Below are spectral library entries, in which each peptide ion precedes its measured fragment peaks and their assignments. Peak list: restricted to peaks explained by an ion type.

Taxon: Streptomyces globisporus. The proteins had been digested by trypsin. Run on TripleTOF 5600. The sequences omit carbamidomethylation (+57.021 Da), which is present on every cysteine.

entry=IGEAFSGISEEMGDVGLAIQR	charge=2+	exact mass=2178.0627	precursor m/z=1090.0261
Peak	MZ	Relative intensity	Annotation
1	86.097	99	Imm-L/I
2	120.081	65	Imm-F
3	175.119	60	y1
4	272.160	20	a3
5	286.151	34	y2-NH3
6	300.159	45	b3
7	371.192	32	b4
8	416.255	18	y3
9	487.302	27	y4
10	657.417	61	y6
11	756.462	51	y7
12	928.518	59	y9
13	973.444	21	b10-H2O
14	1059.563	49	y10
15	1188.616	31	y11
16	1317.621	23	y12
17	1386.693	18	y13-H2O
18	1404.688	100	y13
Reliability: high